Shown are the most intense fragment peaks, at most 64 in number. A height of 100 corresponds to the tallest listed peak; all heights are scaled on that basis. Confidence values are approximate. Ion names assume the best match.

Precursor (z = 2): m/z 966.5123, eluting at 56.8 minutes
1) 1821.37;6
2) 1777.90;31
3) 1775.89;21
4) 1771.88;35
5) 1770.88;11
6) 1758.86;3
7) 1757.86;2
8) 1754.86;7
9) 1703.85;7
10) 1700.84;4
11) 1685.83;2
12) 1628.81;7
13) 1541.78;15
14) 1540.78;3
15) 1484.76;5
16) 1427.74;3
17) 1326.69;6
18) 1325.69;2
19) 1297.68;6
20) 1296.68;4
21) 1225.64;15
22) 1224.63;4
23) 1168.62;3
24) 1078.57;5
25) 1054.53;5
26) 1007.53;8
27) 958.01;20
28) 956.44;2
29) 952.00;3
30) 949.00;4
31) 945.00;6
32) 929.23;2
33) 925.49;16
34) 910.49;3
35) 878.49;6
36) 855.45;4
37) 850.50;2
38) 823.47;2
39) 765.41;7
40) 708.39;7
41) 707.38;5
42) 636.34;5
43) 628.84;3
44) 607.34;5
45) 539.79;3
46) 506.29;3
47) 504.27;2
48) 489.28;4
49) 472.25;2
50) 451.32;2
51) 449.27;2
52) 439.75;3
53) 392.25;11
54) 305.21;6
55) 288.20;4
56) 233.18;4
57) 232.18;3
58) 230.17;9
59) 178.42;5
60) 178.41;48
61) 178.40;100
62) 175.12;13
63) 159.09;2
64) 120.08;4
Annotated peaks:
mz,ion
175.12,y1
288.20,y2
489.28,y5
636.34,y6
707.38,y7
925.49,y9
1054.53,y10
1224.63,y12
1325.69,y13
1540.78,y16
392.25,b1
449.27,b2
506.29,b3
607.34,b4
708.39,b5
765.41,b6
878.49,b7
1007.53,b8
1078.57,b9
1225.64,b10
1296.68,b11
472.25,y5-NH3
850.50,a7
120.08,Imm-F
305.21,intact tag
ID: [TMTpro]-SGGTTGIEAFAFGSGLR
Certainty: very strong, 99%
Calculated monoisotopic mass: 1931.0073 Da
Explained intensity: 27%
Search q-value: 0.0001
Taxon: Homo sapiens

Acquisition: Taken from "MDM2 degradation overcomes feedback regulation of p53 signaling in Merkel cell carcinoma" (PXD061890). Species: Homo sapiens. Digestion enzyme: trypsin. Instrument: Orbitrap Fusion Lumos, HCD.